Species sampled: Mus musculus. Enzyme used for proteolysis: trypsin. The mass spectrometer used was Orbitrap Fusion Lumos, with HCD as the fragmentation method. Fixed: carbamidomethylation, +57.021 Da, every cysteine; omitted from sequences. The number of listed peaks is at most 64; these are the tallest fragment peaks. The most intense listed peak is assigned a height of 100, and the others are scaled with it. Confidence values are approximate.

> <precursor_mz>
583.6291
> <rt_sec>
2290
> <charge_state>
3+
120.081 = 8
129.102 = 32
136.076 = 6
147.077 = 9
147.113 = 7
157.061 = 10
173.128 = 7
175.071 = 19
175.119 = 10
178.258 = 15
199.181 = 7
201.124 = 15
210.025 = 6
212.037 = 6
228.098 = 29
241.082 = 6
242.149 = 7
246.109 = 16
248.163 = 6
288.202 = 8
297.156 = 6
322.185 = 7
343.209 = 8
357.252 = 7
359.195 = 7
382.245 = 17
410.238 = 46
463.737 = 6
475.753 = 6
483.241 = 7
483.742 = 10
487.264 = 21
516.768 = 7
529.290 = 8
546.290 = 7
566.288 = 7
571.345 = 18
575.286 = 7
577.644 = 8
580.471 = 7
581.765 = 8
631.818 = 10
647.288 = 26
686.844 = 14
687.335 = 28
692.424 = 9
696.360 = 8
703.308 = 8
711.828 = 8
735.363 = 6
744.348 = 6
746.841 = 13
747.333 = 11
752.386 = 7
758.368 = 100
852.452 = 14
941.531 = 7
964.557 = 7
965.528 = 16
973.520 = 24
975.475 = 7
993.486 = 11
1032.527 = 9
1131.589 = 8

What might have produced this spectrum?
SSAIQMGTPELEKETK
Est. probability: 99%

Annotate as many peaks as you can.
{"y_1-H2O+": 129.102, "a_2+": 147.077, "y_1+": 147.113, "b_2-H2O+": 157.061, "b_2+": 175.071, "b_3-H2O+": 228.098, "b_3+": 246.109, "y_2+": 248.163, "b_4+": 359.195, "y_8++": 487.264, "y_11++": 631.818, "b_13++": 686.844, "y_12-NH3++": 687.335, "y_13++": 752.386, "y_8+": 973.520, "y_10+": 1131.589}

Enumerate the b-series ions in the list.
b2, b3, b4 and b13.

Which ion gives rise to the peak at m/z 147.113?
The identity of the m/z 147.113 peak is y_1+: the last residue (K), charge 1+.